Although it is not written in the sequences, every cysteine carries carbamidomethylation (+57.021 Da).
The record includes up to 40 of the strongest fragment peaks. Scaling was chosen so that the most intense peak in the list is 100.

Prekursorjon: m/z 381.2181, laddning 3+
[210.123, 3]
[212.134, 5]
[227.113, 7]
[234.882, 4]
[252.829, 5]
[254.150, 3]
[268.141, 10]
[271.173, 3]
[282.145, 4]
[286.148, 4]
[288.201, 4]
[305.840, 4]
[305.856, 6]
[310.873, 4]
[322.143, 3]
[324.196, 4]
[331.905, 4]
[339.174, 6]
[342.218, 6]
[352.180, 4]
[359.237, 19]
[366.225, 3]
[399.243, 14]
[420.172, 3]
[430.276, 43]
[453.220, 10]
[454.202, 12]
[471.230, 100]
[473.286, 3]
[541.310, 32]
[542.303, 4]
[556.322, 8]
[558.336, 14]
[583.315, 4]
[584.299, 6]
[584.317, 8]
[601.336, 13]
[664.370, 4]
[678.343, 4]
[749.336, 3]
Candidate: QRADLQAALR
Posterior probability: 99%
Modifications: none | Chemical formula: C47H84N18O15 | Monoisotopic mass: 1140.6364 Da | Mass error: -3.4 ppm | Cleavages seen: 5 of 9 | Source protein: Trigger factor (tig, B8GX17) | Taxon: Caulobacter vibrioides
Fragment annotation:
* 227.11 = b4-H2O++
* 268.14 = b2-NH3
* 271.17 = y2-NH3
* 288.20 = y2
* 339.17 = b3-NH3
* 342.22 = y3-NH3
* 359.24 = y3
* 430.28 = y4
* 453.22 = b4-H2O
* 454.20 = b4-NH3
* 471.23 = b4
* 541.31 = y5-NH3
* 556.32 = a5
* 558.34 = y5
* 584.32 = b5

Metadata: Species sampled: Caulobacter vibrioides NA1000. Sample conditions: strain: NA1000; medium: PYE. Proteins were cut into peptides with trypsin. Note that the instrument was timsTOF Pro.